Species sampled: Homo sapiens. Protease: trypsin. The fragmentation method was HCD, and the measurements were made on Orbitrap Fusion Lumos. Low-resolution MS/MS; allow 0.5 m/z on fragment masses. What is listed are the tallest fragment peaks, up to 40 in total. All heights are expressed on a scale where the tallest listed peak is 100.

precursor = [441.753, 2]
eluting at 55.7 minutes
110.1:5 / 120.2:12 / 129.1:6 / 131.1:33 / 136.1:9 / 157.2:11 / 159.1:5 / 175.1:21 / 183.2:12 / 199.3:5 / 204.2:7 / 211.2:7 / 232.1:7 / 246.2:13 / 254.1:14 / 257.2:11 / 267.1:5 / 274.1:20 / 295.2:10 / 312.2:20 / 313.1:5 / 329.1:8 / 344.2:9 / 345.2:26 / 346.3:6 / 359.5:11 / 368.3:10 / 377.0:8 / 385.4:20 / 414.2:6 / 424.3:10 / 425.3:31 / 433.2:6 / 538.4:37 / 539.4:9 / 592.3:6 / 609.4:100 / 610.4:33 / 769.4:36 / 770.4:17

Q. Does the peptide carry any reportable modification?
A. Yes, the peptide has carbamidomethylation on C2.

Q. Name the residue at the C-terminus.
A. Arginine, symbol R.

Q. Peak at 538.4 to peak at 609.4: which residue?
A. Observed difference: 71.0. Matching residue: alanine (A). Residue mass: 71.0.

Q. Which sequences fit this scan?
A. LC(+57.02)ALIHR
Posterior probability: 0.99
Competing matches: none found

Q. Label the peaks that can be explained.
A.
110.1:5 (imm(H)) / 120.2:12 (n/a) / 129.1:6 (n/a) / 131.1:33 (n/a) / 136.1:9 (n/a) / 157.2:11 (y1-H2O) / 159.1:5 (n/a) / 175.1:21 (y1) / 183.2:12 (n/a) / 199.3:5 (n/a) / 204.2:7 (n/a) / 211.2:7 (n/a) / 232.1:7 (n/a) / 246.2:13 (a2) / 254.1:14 (n/a) / 257.2:11 (n/a) / 267.1:5 (n/a) / 274.1:20 (b2) / 295.2:10 (y2-NH3) / 312.2:20 (y2) / 313.1:5 (n/a) / 329.1:8 (n/a) / 344.2:9 (n/a) / 345.2:26 (b3) / 346.3:6 (n/a) / 359.5:11 (n/a) / 368.3:10 (n/a) / 377.0:8 (n/a) / 385.4:20 (y6^2) / 414.2:6 (n/a) / 424.3:10 (n/a) / 425.3:31 (y3) / 433.2:6 (n/a) / 538.4:37 (y4) / 539.4:9 (y4 iso1) / 592.3:6 (y5-NH3) / 609.4:100 (y5) / 610.4:33 (y5 iso1) / 769.4:36 (y6) / 770.4:17 (y6 iso1)

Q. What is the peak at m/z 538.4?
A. m/z 538.4 corresponds to y4, i.e. the last 4 residues (LIHR), charge 1+.

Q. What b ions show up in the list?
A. b2 and b3.

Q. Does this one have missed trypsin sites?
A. None were missed.